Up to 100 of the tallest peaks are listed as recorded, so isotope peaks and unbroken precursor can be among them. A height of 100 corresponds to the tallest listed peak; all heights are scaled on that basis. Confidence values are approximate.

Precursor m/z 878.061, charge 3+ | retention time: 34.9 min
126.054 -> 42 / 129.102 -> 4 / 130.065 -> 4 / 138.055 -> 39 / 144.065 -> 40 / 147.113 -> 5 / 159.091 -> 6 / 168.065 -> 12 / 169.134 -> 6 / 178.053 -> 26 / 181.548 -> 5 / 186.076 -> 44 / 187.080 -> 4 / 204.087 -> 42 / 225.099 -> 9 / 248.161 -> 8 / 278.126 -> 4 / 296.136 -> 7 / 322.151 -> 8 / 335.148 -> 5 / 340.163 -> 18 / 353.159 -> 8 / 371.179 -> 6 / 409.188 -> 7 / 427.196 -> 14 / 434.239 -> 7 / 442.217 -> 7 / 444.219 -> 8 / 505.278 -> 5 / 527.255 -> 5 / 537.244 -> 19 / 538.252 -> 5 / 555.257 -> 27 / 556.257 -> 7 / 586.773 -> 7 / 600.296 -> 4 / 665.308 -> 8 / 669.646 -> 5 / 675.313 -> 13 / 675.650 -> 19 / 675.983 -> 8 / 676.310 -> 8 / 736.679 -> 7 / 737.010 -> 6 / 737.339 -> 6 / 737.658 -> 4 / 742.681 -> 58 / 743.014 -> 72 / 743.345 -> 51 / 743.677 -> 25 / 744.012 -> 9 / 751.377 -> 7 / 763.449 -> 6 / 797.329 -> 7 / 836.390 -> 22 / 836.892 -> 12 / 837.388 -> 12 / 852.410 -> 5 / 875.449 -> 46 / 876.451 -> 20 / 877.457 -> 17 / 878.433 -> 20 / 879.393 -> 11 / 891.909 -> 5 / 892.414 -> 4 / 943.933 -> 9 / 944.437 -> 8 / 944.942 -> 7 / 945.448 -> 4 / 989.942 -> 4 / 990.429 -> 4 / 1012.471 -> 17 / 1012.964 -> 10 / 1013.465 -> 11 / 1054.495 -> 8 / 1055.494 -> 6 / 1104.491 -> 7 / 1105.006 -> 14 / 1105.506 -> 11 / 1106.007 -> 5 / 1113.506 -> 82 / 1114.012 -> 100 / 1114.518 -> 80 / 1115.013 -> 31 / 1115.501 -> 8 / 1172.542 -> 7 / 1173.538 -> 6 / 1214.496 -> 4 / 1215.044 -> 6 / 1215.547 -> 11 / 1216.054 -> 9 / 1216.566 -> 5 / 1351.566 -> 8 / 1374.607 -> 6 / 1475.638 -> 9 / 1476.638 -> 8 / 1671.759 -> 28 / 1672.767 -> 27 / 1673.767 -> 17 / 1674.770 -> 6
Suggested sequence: TTHSQPVTSDC(cam)HPLC(cam)AWTK and O-linked sugar of composition HexNAc2 (+406.159 Da), position not fixed by the fragments
Confidence in the match: strong, 90%
Precursor neutral mass: 2631.161 Da
Peaks accounted for:
Y0++ isotope: 1114.012
Y0++: 1113.506
Y0++ 2nd isotope: 1114.518
Y0+++ isotope: 743.014
Y0+++: 742.681
Y0+++ 2nd isotope: 743.345
y7+: 875.449
HexNAc-H2O oxonium: 186.076
HexNAc oxonium: 204.087
HexNAc fragment oxonium: 144.065
HexNAc fragment oxonium: 138.055
Y0++ 3rd isotope: 1115.013
y14+: 1671.759
y14+ isotope: 1672.767
b5+: 555.257
Y0+++ 3rd isotope: 743.677
y14++: 836.390
y7+ isotope: 876.451
y17+++ isotope: 675.650
b5-H2O+: 537.244
b3+: 340.163
y14+ 2nd isotope: 1673.767
y7+ 2nd isotope: 877.457
y17++: 1012.471
b4+: 427.196
y17+++: 675.313
HexNAc-2H2O oxonium: 168.065
y14++ isotope: 836.892
y14++ 2nd isotope: 837.388
Y1++ isotope: 1215.547
y17++ 2nd isotope: 1013.465
y17++ isotope: 1012.964
y16++: 943.933
Y1++ 2nd isotope: 1216.054
y12+: 1475.638
int(HS): 225.099
y16++ isotope: 944.437
b3-H2O+: 322.151
y17+++ 2nd isotope: 675.983
int(HSQ): 353.159
y2+: 248.161
b10+: 1054.495
y5+: 665.308
y12+ isotope: 1476.638
b12+: 1351.566
y3+: 434.239
b5+ isotope: 556.257
y9+: 1172.542
y9++: 586.773
b4-H2O+: 409.188
b7+: 751.377
y16++ 2nd isotope: 944.942
int(PLC(cam)A): 442.217
y11+: 1374.607
y14+ 3rd isotope: 1674.770
int(PLC(cam)): 371.179
imm W: 159.091
b10+ isotope: 1055.494
Y1++: 1215.044
y9+ isotope: 1173.538
b8+: 852.410
y4+: 505.278
int(HSQ-H2O): 335.148
Y1++ 3rd isotope: 1216.566
b5-H2O+ isotope: 538.252
a5+: 527.255
y15-NH3++: 891.909
y1+: 147.113
b5++: 278.126
y15-NH3++ isotope: 892.414
b17++: 989.942
y16++ 3rd isotope: 945.448
HexNAc-H2O oxonium isotope: 187.080
y1-H2O+: 129.102
b11+: 1214.496

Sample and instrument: The sample was obtained from Homo sapiens. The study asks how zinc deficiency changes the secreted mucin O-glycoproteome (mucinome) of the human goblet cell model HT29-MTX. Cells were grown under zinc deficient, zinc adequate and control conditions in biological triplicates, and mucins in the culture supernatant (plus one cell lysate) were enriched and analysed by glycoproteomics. Digested with trypsin. Spectra were acquired by HCD fragmentation; the instrument was Orbitrap Eclipse.